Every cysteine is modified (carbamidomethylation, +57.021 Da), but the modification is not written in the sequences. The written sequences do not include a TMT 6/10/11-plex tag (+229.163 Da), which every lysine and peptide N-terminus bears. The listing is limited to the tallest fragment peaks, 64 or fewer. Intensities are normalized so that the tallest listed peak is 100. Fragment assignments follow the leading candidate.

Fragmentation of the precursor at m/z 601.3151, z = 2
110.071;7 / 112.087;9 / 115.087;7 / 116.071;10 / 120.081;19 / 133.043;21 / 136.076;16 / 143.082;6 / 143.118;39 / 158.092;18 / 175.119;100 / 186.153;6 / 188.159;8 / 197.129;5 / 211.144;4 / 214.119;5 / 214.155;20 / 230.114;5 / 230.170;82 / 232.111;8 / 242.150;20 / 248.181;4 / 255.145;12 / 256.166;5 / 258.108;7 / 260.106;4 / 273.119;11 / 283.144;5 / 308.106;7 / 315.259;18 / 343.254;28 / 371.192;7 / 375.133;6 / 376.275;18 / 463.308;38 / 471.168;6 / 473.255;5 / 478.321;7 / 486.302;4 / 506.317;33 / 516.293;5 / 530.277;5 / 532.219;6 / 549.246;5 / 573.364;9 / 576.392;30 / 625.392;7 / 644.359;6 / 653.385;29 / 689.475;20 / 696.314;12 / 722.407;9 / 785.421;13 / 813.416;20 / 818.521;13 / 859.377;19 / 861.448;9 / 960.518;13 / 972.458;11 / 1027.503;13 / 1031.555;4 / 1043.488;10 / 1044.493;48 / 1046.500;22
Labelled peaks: 175.119 y1; 549.246 y4; 696.314 y5; 859.377 y6; 343.254 b1; 506.317 b2; 653.385 b3; 813.416 b4; 1027.503 b6; 158.092 y1-NH3; 273.119 y2-NH3; 532.219 y4-NH3; 315.259 a1; 478.321 a2; 625.392 a3; 785.421 a4; 375.133 internal-CVD; 471.168 internal-YFC; 112.087 Imm-R-NH3; 120.081 Imm-F; 133.043 Imm-C(cam); 136.076 Imm-Y; 230.170 tag ion
Candidate: LYFCVDR (99%)
Mods: only the fixed ones; Precursor mass error: -0.6 ppm; Explained intensity: 51%; From protein: Insulin receptor substrate 4 (IRS4, O14654); Organism: Homo sapiens

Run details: The sample comes from Homo sapiens. Sample details: strain: HEK293; material: cell lysate; treatment: anti-myc co-immunoprecipitation (PMP22 bait); extract: anti-myc immunoprecipitate; method: TMT 6-plex, MudPIT LC-MS/MS. Proteolytic enzyme: trypsin. Peptide fragmentation: HCD.